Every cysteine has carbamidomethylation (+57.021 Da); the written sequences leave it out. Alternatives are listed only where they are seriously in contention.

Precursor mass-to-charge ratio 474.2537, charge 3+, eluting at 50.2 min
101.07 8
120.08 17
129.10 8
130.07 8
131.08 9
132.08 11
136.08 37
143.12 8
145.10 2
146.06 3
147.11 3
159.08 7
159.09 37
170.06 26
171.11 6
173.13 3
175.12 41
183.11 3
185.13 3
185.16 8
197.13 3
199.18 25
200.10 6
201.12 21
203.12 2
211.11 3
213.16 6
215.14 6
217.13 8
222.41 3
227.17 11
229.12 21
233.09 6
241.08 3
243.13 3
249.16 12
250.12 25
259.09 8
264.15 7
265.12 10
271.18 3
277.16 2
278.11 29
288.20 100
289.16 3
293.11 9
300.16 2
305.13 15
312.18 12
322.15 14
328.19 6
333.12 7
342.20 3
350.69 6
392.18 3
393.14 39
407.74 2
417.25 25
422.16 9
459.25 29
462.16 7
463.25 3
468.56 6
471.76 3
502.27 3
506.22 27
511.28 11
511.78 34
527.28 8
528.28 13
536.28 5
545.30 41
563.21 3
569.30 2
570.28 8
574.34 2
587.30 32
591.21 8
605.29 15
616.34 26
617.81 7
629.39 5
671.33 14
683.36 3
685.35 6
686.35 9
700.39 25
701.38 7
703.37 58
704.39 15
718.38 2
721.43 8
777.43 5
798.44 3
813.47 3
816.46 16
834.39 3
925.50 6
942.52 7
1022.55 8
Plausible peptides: {"NYDLVLSAQEIR": 0.99}
PTMs: none; Mass error: +2.4 ppm; Bonds covered: 10 of 11; Protein match: Fatty acid synthase (PSYICH_LOCUS15116, A0A9P0DBQ1); Protein positions: 2058-2069; Organism: Psylliodes chrysocephalus; Order taken from the database: N1-Y2
Ion assignments: 101.07 imm Q, 131.08 SA-CO internal, 136.08 imm Y, 159.08 SA internal, 173.13 LS-CO internal, 175.12 y1, 183.11 LS-H2O internal, 185.16 LV-CO internal, 200.10 AQ internal, 201.12 LS internal, 213.16 LV internal, 215.14 EI-CO internal, 229.12 DL internal, 243.13 EI internal, 250.12 a2, 264.15 y4-H2O^2+, 271.18 y2-NH3, 278.11 b2, 288.20 y2, 300.16 y5-NH3^2+, 328.19 DLV internal, 392.18 YDL internal, 393.14 b3, 417.25 y3, 506.22 b4, 528.28 y4-NH3, 545.30 y4, 605.29 b5, 616.34 y5, 686.35 y6-NH3, 703.37 y6, 718.38 b6, 798.44 y7-H2O, 816.46 y7

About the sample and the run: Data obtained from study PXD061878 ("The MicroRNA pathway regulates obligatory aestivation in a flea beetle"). The analysed material came from Psylliodes chrysocephalus. Recorded for this sample: material: whole body, adult females (pool of 4). The proteins were cleaved with trypsin. Run on Q Exactive, fragmented with HCD.